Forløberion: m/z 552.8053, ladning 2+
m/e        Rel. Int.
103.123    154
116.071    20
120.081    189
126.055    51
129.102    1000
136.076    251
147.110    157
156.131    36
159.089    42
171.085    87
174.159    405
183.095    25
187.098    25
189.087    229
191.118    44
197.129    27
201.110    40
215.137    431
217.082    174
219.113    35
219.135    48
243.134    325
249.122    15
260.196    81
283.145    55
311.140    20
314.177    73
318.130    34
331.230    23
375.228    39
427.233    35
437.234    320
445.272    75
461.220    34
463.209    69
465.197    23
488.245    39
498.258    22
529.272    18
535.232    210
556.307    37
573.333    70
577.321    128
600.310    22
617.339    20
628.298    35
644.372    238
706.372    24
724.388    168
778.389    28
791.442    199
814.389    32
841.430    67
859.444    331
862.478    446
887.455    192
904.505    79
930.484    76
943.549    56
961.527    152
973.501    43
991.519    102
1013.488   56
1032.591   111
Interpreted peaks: imm F (120.081); y1-H2O (129.102); y1 (147.110); a2 (215.137); b2 (243.134); b3 (314.177); y3 (331.230); internal AQNL (427.233); y4 (445.272); y5-NH3 (556.307); y5 (573.333); y6 (644.372); y7 (791.442); y8 (862.478); b8 (887.455); y9-H2O (973.501); y9 (991.519)
Rank 1: LEAFAQNLAK (confidence 0.99)
Monoisotopic mass: 1103.5975 Da
Precursor mass error: -1.3 ppm
Share of listed intensity explained: 47%
Bonds covered: 9 of 9
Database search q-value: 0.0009
Measured neutral mass: 1103.596 Da
Residues whose order the peaks leave open: none

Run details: Digestion was done with trypsin.